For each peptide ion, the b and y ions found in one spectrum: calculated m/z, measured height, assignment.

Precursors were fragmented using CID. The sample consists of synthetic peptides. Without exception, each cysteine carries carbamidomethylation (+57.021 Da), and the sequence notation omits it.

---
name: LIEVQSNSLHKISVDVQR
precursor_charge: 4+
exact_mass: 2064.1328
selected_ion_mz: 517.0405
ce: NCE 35
mz_values: [175.119, 227.175, 259.140, 303.178, 308.674, 315.522, 352.190, 356.218, 361.209, 398.903, 402.246, 408.732, 417.235, 454.930, 455.286, 465.928, 472.780, 483.940, 494.939, 537.625, 541.309, 561.301, 570.648, 583.345, 588.328, 597.851, 616.341, 625.349, 641.367, 651.357, 670.377, 681.891, 698.389, 703.373, 725.407, 741.905, 784.420, 805.934, 816.457, 832.454, 855.468, 871.452, 944.552, 946.018, 984.536, 1081.611]
intensity_values: [2, 48, 1, 2, 1, 1, 1, 10, 2, 2, 8, 1, 1, 8, 8, 5, 6, 3, 21, 36, 9, 1, 100, 3, 1, 5, 7, 3, 6, 53, 2, 2, 4, 11, 1, 17, 1, 17, 2, 1, 1, 1, 1, 1, 1, 1]
ann: ["y1", "b2", "y4++", "y2", "y5++", "y8+++", "y6++", "b3", "y9+++", "y10+++", "y3", "y7++", "b11+++", "b12+++", "b4", "y12+++", "y8++", "b13+++", "y13+++", "y14+++", "y9++", "b10++", "y15+++", "b5", "b16+++", "y10++", "y5", "b11++", "y11++", "y17+++", "b6", "b12++", "y12++", "y6", "b13++", "y13++", "b7", "y14++", "y7", "b15++", "y15++", "b8", "y8", "b17++", "b9", "y9"]

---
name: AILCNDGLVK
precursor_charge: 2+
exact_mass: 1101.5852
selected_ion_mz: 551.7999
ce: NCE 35
mz_values: [185.128, 246.181, 266.160, 298.213, 323.182, 359.265, 403.197, 416.287, 458.243, 459.739, 516.281, 531.314, 572.286, 645.357, 687.313, 744.334, 805.387, 857.419, 918.471, 956.487]
intensity_values: [9, 4, 1, 6, 1, 1, 1, 3, 5, 100, 4, 2, 1, 12, 1, 1, 33, 3, 42, 7]
ann: ["b2", "y2", "y5++", "b3", "y6++", "y3", "y7++", "y4", "b4", "y8++", "y9++", "y5", "b5", "y6", "b6", "b7", "y7", "b8", "y8", "b9"]

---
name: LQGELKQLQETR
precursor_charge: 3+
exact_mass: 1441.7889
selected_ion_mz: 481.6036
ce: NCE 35
mz_values: [175.119, 203.108, 242.150, 267.138, 276.167, 299.171, 323.680, 387.709, 399.229, 405.209, 428.214, 451.756, 455.771, 508.298, 519.801, 533.268, 541.298, 572.820, 584.322, 601.330, 634.846, 646.352, 665.360, 669.393, 774.410, 797.452, 902.505, 910.536, 1038.594]
intensity_values: [1, 1, 8, 1, 2, 1, 1, 1, 1, 1, 1, 1, 1, 7, 1, 2, 1, 2, 2, 100, 1, 1, 8, 1, 1, 1, 1, 1, 1]
ann: ["y1", "y3++", "b2", "y4++", "y2", "b3", "y5++", "y6++", "b7++", "y3", "b4", "y7++", "b8++", "y8++", "b9++", "y4", "b5", "y9++", "b10++", "y10++", "b11++", "y5", "y11++", "b6", "y6", "b7", "y7", "b8", "b9"]